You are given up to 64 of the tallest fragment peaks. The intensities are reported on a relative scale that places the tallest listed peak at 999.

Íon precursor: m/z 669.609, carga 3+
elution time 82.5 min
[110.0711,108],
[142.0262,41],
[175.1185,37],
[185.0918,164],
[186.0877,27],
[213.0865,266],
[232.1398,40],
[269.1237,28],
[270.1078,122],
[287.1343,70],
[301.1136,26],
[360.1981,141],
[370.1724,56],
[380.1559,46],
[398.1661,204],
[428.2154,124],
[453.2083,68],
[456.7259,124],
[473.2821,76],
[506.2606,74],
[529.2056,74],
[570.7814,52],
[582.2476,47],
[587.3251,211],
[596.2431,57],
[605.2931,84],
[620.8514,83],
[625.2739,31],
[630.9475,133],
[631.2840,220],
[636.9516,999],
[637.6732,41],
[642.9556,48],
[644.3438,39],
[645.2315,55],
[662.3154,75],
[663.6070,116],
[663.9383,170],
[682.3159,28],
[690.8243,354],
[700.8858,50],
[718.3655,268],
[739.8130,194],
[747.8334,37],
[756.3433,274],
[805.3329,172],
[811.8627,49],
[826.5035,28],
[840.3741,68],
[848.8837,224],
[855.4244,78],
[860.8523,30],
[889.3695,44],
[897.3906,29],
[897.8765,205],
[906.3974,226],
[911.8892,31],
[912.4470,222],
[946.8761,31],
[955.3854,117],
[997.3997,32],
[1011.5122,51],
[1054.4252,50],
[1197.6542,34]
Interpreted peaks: [(175.12, "y1 +R"), (232.14, "y2 +G"), (360.20, "y4 +GA"), (473.28, "y5 +L"), (587.33, "y6 +N"), (718.37, "y7 +M"), (855.42, "y8 +H"), (428.22, "y8++"), (912.45, "y9 +G"), (456.73, "y9++"), (1011.51, "y10 +V"), (506.26, "y10++"), (570.78, "y11++ +E"), (739.81, "y14++ +GNS(+79.97)"), (805.33, "y15++ +M"), (897.88, "y17++ +GQ"), (955.39, "y18++ +D"), (213.09, "b2 +PD"), (270.11, "b3 +G"), (398.17, "b4 +Q"), (529.21, "b5 +M"), (645.23, "b12++"), (605.29, "y12-H3PO4++"), (662.32, "y13-H3PO4++"), (690.82, "y14-H3PO4++"), (756.34, "y15-H3PO4++"), (860.85, "y16-NH3++"), (848.88, "y17-H3PO4++"), (906.40, "y18-H3PO4++"), (946.88, "y18-NH3++"), (380.16, "b4-H2O"), (997.40, "b10-H3PO4"), (1054.43, "b11-H3PO4"), (596.24, "b12-H3PO4++"), (185.09, "a2"), (370.17, "a4"), (636.95, "p-H3PO4+++"), (663.61, "p-H2O+++"), (663.94, "p-NH3+++"), (186.09, "int(GQ)"), (301.11, "int(DGQ)"), (110.07, "Imm-H")]
Top hit: PDGQMGNS(+79.97)EVGHMNLGAGR (0.99)
Mods: phosphorylation on S8; Theoretical neutral mass: 2005.8136 Da; Intensity explained: 83%; Bonds covered: 15 of 18; Source protein: 2,3-bisphosphoglycerate-independent phosphoglycerate mutase (gpmI, Q9HU53); Organism: Pseudomonas aeruginosa; Specificity: one end was not made by the enzyme; Stretches of unproven order: G6-S8, G16-A17

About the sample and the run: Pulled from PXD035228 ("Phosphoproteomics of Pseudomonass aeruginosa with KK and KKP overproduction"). The analysed material came from Pseudomonas aeruginosa PAO1. The digestion used trypsin. Precursors were fragmented using HCD; instrument: Q Exactive HF.